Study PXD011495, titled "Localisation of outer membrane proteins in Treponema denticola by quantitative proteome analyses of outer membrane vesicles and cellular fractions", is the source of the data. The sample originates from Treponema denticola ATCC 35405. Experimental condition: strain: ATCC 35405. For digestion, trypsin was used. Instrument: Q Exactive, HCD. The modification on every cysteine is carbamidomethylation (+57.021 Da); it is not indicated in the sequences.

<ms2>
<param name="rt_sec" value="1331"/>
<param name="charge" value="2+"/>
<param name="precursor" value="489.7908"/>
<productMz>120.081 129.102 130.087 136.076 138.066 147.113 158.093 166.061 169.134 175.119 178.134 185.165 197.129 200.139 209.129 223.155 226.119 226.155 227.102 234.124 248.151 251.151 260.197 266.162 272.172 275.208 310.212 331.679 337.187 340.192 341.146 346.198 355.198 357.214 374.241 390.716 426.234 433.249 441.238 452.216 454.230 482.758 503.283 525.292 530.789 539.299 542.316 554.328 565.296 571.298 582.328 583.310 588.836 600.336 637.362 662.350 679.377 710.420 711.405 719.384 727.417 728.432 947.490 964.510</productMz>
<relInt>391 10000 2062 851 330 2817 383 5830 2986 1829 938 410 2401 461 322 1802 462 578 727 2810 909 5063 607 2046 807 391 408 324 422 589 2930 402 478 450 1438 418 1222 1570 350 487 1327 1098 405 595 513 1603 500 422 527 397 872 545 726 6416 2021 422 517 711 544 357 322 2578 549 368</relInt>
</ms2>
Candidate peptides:
  IHKPENLK 0.99
PTMs: none
Theoretical neutral mass: 977.5658 Da
Precursor error: +1.3 ppm
Bond coverage: 7 of 7
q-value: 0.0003
Protein: UDP-N-acetylmuramoylalanine--D-glutamate ligase (murD, Q73QS3)
Species: Treponema denticola
Neutral mass: 977.567 Da
Order not shown by the fragments: none
Matched peaks: {"129.10": "y1-18", "600.34": "y5", "251.15": "b2", "341.15": "PEN internal", "147.11": "y1", "728.43": "y6", "130.09": "y1-17", "223.16": "a2", "433.25": "y7^2+", "374.24": "y3", "454.23": "PENL internal", "582.33": "y5-18", "710.42": "y6-18", "260.20": "y2", "583.31": "y5-17", "711.41": "y6-17", "355.20": "KPE internal", "357.21": "y3-17", "337.19": "KPE-18 internal", "503.28": "y4", "719.38": "b6"}